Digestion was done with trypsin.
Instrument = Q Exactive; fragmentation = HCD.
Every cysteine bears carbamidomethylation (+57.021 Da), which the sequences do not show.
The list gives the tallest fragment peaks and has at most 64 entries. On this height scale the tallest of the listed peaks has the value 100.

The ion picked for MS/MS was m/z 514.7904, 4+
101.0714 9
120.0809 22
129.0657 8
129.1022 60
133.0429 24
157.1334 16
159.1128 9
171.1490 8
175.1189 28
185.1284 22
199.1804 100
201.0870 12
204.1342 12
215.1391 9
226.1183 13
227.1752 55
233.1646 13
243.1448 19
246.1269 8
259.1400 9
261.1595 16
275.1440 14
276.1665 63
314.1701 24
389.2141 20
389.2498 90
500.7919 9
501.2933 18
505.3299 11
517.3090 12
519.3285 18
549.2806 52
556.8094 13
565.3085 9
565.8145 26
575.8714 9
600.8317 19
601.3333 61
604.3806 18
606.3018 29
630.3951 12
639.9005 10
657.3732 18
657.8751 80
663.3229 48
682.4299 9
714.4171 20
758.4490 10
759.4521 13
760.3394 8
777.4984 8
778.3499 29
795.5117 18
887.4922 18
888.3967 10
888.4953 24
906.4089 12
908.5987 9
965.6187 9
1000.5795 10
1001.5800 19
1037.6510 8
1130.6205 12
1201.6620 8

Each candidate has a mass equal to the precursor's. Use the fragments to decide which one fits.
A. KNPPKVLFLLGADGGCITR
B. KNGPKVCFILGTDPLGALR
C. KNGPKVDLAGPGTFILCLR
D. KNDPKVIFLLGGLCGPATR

Answer: A
Match counts for b and y ions: 16 for A, 2 for B, 2 for C and 3 for D.

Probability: 99%
Annotation:
| m/z | ion |
|---|---|
| 175.1189 | y1 |
| 276.1665 | y2 |
| 389.2498 | y3 |
| 549.2806 | y4 |
| 275.1440 | y4(2+) |
| 606.3018 | y5 |
| 663.3229 | y6 |
| 778.3499 | y7 |
| 906.4089 | y9 |
| 243.1448 | b2 |
| 777.4984 | b7 |
| 1037.6510 | b9 |
| 519.3285 | b9(2+) |
| 575.8714 | b10(2+) |
| 604.3806 | b11(2+) |
| 639.9005 | b12(2+) |
| 259.1400 | y2-NH3 |
| 760.3394 | y7-H2O |
| 888.3967 | y9-H2O |
| 226.1183 | b2-NH3 |
| 682.4299 | int. PPKVLF |
| 120.0809 | imm(F) |
| 133.0429 | imm(C(cam)) |
Probably co-isolated: ILLAELEQLKGQGK, charge 3, m/z 513.98; its peaks: y2 204.1342, b2 227.1752, y4 389.2141, y5 517.3090, y6 630.3951, y7 758.4490, y8 887.4922, y9 1000.5795